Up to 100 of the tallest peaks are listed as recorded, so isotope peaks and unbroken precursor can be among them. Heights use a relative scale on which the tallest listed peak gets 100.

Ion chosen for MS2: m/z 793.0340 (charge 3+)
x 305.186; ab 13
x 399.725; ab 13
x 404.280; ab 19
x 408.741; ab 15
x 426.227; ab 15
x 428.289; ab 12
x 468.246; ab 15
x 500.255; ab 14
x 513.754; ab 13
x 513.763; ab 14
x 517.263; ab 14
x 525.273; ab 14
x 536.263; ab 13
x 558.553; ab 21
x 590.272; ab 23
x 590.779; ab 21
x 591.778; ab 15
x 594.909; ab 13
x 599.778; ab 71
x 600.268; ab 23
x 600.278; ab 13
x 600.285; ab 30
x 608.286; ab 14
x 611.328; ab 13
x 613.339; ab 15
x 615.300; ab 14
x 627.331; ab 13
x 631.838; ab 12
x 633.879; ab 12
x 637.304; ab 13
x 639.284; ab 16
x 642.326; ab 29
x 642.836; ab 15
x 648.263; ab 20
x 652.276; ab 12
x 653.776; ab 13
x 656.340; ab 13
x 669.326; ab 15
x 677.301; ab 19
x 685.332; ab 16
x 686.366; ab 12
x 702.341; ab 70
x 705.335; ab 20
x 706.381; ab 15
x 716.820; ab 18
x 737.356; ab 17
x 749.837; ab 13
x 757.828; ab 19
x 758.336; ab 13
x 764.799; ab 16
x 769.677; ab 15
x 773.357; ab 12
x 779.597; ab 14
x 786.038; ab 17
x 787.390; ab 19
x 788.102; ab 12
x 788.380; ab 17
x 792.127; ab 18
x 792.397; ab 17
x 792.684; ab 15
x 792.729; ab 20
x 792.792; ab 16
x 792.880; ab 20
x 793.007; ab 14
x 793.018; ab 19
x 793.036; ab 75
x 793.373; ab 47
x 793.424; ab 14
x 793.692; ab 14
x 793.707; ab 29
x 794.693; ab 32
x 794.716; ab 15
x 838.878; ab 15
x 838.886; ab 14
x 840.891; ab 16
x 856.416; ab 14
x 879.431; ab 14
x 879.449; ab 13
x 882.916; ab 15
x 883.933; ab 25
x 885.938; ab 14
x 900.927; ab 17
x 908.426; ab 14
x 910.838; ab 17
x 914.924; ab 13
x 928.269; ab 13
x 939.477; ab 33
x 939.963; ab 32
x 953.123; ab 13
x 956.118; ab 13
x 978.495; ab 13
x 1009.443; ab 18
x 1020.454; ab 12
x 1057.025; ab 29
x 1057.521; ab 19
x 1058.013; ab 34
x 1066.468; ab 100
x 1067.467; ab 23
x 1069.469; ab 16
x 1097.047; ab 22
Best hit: IDNQHTGIFGDIGC[+57.0215]FSFYGTK
Confidence: very strong, 99%
Calculated mass: 2376.0845 Da | Share of listed intensity explained: 30% | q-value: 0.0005 | Protein match: UDP-4-amino-4-deoxy-L-arabinose--oxoglutarate aminotransferase (NEF87_003602, A0ABY6HYB9) | Protein positions: 162-182 | Organism: Candidatus Lokiarchaeum | Residues whose order the peaks leave open: I1-H5, T6-I8, G10-D11, C14-F15, S16-F17, G19-K21
Fragment annotation: 305.186 [y3] | 468.246 [y4] | 513.754 [b9 2+] | 590.272 [y10 2+] | 590.779 [y10 2+ M+1] | 599.778 [b11 2+] | 600.278 [b11 2+ M+1] | 608.286 [b5] | 639.284 [y11-NH3 2+] | 702.341 [y6] | 749.837 [y13 2+] | 793.036 [precursor 3+] | 793.373 [precursor 3+ M+1] | 793.707 [precursor 3+ M+2] | 879.431 [b8] | 1009.443 [y8] | 1066.468 [y9] | 1067.467 [y9 M+1]

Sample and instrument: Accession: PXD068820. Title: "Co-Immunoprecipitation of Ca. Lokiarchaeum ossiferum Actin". Material from Candidatus Lokiarchaeum ossiferum was analysed. Experimental condition: material: formaldehyde-crosslinked cell lysate; treatment: IgG beads (control); extract: immunoprecipitation, on-bead digest. enzyme=trypsin. Run on timsTOF HT.